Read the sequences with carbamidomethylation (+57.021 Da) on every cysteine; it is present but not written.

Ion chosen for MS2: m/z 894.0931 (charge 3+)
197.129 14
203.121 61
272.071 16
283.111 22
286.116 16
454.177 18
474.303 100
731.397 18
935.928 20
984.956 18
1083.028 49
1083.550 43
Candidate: VMNGNPVVFFDDVEDRDAADSLVR - 60%; alternatively other - 40%
Peak labels:
197.129 14 int. PV
203.121 61 a2
272.071 16 none
283.111 22 none
286.116 16 int. NGN
454.177 18 none
474.303 100 y4
731.397 18 y7
935.928 20 none
984.956 18 y17^2+
1083.028 49 y19^2+
1083.550 43 none

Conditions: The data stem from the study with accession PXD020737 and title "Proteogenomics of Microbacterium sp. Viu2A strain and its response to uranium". The material is from Microbacterium sp. Sample details: strain: Viu2A. Peptides were generated by digestion with trypsin. MS/MS acquired on Q Exactive HF.